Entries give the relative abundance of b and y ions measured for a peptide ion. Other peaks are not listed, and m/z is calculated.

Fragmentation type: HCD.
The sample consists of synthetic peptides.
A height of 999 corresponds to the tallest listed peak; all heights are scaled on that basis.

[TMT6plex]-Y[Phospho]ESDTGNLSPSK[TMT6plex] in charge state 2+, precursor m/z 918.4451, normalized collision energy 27
376.276 190 y1
463.308 70 y2
473.200 90 b1
560.361 999 y3
602.242 160 b2
647.393 440 y4
689.274 60 b3
760.477 130 y5
804.301 669 b4
874.520 50 y6
905.349 90 b5
931.541 180 y7
1032.589 460 y8
1076.413 120 b7
1189.498 220 b8
1234.648 60 y10
1276.530 180 b9
1363.690 90 y11

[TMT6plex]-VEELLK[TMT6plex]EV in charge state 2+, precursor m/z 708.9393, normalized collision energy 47
329.239 400 b1
458.281 460 b2
585.879 30 b6++
587.324 999 b3
604.387 230 y3
650.400 20 b7++
700.408 519 b4
717.471 120 y4
813.492 220 b5
959.597 20 y6
1088.640 50 y7

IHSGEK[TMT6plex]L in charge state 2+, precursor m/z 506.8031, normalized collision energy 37
251.150 679 b2
338.182 70 b3
441.256 380 b6++
450.261 450 y6++
489.360 120 y2
618.402 40 y3
675.424 300 y4
762.456 999 y5
899.515 10 y6

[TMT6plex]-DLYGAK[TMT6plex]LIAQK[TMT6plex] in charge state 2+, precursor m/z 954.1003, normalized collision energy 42
345.197 999 b1
376.276 380 y1
458.281 430 b2
504.334 270 y2
553.834 130 b6++
575.371 330 y3
610.376 130 b7++
615.421 40 y7++
621.345 260 b3
643.932 50 y8++
666.918 50 b8++
678.366 260 b4
688.456 180 y4
702.437 30 b9++
749.403 210 b5
782.005 70 y10++
801.540 120 y5
1106.661 360 b6
1219.745 180 b7
1229.835 20 y7
1286.856 50 y8
1332.829 100 b8
1403.866 40 b9
1531.925 20 b10

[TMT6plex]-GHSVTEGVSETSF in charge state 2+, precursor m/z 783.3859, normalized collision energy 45
166.086 300 y1
253.118 200 y2
287.192 210 b1
354.166 20 y3
420.724 100 b6++
424.251 619 b2
449.235 330 b7++
511.283 999 b3
610.351 549 b4
711.399 160 b5
840.441 210 b6
897.463 370 b7
996.531 50 b8

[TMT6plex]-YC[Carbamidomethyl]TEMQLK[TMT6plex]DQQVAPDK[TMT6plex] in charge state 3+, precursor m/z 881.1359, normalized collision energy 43
376.276 999 y1
393.234 310 b1
491.303 80 y2
553.264 170 b2
588.355 709 y3
654.312 100 b3
659.393 330 y4
743.935 20 y9++
756.901 40 b8++
758.461 90 y5
783.354 290 b4
800.477 30 y10++
814.415 200 b9++
878.444 60 b10++
914.395 130 b5
942.473 80 b11++
992.008 20 b12++
1027.526 20 b13++
1042.453 170 b6
1129.605 20 y8
1155.538 70 b7

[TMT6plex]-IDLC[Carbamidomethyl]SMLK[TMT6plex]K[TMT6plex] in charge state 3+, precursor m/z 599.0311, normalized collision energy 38
343.254 430 b1
367.270 130 y2++
376.276 519 y1
423.812 190 y3++
458.281 999 b2
489.333 120 y4++
532.849 220 y5++
571.365 559 b3
612.864 310 y6++
669.406 799 y7++
710.409 230 b8++
726.920 709 y8++
731.396 150 b4
733.534 130 y2
818.428 170 b5
846.618 110 y3
949.468 120 b6
1062.552 70 b7
1064.690 60 y5
1224.721 30 y6

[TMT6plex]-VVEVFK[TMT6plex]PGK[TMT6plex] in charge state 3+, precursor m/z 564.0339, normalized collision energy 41
265.679 10 y3++
329.239 380 b1
376.276 230 y1
428.307 170 b2
433.297 110 y2
444.308 70 y4++
517.842 90 y5++
530.350 999 y3
557.350 420 b3
567.376 140 y6++
580.876 130 b6++
631.897 60 y7++
656.418 210 b4
681.431 120 y8++
803.486 150 b5
887.608 60 y4
1034.676 50 y5
1133.745 20 y6
1160.744 10 b6
1361.856 20 y8

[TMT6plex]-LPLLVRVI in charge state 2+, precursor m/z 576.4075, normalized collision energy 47
132.102 30 y1
231.170 220 y2
343.254 999 b1
387.271 150 y3
440.307 160 b2
461.326 70 b6++
486.340 130 y4
553.391 749 b3
599.424 130 y5
666.475 470 b4
712.508 90 y6
765.544 100 b5
809.561 549 y7

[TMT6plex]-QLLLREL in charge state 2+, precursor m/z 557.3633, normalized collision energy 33
132.102 110 y1
261.145 60 y2
358.229 519 b1
417.246 100 y3
427.295 999 b5++
471.313 430 b2
491.816 579 b6++
530.330 130 y4
584.397 859 b3
643.414 200 y5
697.481 400 b4
756.498 390 y6

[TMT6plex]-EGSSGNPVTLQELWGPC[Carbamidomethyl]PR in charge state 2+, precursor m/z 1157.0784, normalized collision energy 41
175.119 240 y1
272.172 250 y2
359.213 420 b1
416.234 190 b2
503.266 250 b3
529.255 110 y4
586.277 170 y5
590.298 240 b4
647.320 260 b5
761.363 999 b6
772.356 110 y6
858.415 150 b7
885.440 190 y7
957.484 160 b8
1014.483 100 y8
1058.532 70 b9
1142.541 60 y9
1255.625 50 y10
1356.673 70 y11
1552.794 70 y13

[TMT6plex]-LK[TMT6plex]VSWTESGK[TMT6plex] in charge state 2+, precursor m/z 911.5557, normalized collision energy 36
343.254 370 b1
376.276 789 y1
433.297 460 y2
520.329 639 y3
649.372 200 y4
700.512 999 b2
740.432 340 y9++
750.419 470 y5
799.581 559 b3
886.613 360 b4
936.499 270 y6
1023.531 929 y7
1072.692 280 b5
1122.599 579 y8
1173.740 190 b6
1302.782 360 b7
1389.814 150 b8
1446.836 140 b9
1479.857 230 y9

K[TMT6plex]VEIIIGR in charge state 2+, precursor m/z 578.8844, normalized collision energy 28
175.119 999 y1
232.140 110 y2
345.224 110 y3
350.234 110 b4++
406.776 70 b5++
457.334 230 b2
571.393 340 y5
586.376 959 b3
699.460 909 b4
799.504 40 y7
812.544 579 b5
925.628 110 b6
982.650 230 b7

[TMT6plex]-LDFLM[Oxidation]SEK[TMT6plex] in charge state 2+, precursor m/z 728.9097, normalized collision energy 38
343.254 320 b1
376.276 430 y1
458.281 999 b2
505.318 170 y2
592.350 270 y3
605.350 330 b3
718.434 260 b4
739.386 40 y4
852.470 20 y5
865.469 20 b5
999.538 40 y6
1081.544 20 b7
1114.565 20 y7